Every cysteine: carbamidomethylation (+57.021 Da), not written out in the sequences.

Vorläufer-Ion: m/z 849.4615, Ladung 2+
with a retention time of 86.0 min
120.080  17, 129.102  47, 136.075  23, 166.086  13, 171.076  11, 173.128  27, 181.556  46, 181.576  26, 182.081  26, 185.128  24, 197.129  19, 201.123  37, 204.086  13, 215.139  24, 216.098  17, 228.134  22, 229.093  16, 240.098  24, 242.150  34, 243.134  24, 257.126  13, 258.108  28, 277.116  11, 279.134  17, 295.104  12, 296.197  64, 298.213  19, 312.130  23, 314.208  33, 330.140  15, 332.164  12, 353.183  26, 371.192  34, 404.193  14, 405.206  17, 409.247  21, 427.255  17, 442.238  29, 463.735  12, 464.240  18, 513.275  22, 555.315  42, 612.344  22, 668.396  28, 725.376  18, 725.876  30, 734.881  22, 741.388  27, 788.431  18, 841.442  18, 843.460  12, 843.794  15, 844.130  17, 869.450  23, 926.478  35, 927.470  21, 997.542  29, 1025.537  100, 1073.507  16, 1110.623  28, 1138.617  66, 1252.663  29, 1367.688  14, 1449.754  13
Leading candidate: RLGDAVEQGVINNTVL
Reliability: 99%
Competing matches: nothing close
Chemical formula: C72H124N22O25
Mass error: -1.4 ppm
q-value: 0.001
Protein match: Glycine--tRNA ligase (GARS1, P41250)
Position in protein: 391-406
Organism: Homo sapiens
Measured neutral mass: 1696.908 Da
Cleavage: one end was not made by the enzyme
Residues the ladder does not order: R1-D4, N13-L16
Marked peaks:
442.238 b4
513.275 b5 +A
612.344 b6 +V
741.388 b7 +E
869.450 b8 +Q
926.478 b9 +G
463.735 b9(2+)
1025.537 b10 +V
1138.617 b11 +I
1252.663 b12 +N
314.208 y3-H2O
1449.754 b14-H2O
725.376 b14-H2O(2+)
725.876 b14-NH3(2+)
997.542 a10
1110.623 a11
312.130 internal-NNT-H2O
330.140 internal-NNT

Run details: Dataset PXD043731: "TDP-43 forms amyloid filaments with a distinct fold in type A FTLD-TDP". Sample origin: Homo sapiens. The proteins were cleaved with chymotrypsin. Spectra were recorded on Orbitrap Eclipse using HCD fragmentation.